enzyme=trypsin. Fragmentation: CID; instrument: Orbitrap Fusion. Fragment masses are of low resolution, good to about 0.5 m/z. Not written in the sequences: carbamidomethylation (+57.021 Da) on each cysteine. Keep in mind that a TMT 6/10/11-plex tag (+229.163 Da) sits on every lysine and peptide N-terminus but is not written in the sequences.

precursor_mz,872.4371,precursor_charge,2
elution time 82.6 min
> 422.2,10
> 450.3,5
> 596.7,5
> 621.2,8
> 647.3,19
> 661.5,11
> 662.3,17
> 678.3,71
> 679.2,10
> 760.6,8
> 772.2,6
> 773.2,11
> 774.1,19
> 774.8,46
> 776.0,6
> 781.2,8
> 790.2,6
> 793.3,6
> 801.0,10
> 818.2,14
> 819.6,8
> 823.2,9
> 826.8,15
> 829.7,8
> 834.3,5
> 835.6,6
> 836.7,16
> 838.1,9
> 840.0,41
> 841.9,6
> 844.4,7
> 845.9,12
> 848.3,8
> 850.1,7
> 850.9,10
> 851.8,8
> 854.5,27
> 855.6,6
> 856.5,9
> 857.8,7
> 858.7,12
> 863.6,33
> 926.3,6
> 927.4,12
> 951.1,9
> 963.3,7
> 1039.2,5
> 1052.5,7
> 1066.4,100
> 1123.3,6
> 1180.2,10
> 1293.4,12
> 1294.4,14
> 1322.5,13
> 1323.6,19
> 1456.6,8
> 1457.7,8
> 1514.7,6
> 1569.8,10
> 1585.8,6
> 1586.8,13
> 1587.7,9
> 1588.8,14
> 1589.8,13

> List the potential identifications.
GYGNCGLDNLYLR, 99%

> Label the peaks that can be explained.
[(678.3, "y5"), (793.3, "y6"), (963.3, "y8"), (1123.3, "y9"), (1294.4, "y11"), (1457.7, "y12"), (450.3, "b2"), (621.2, "b4"), (781.2, "b5"), (838.1, "b6"), (1066.4, "b8"), (1180.2, "b9"), (1293.4, "b10"), (1456.6, "b11"), (1569.8, "b12"), (422.2, "a2"), (863.6, "precursor-18^2+"), (679.2, "y5 isotope")]

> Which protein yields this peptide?
Zinc finger protein 195 (ZNF195, O14628), residues 174 to 186.

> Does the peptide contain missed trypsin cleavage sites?
Zero.

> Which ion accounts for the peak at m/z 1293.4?
That's b10 at m/z 1293.4, in other words the first 10 residues (GYGNCGLDNL), charge 1+.

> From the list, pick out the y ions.
y5, y6, y8, y9, y11 and y12.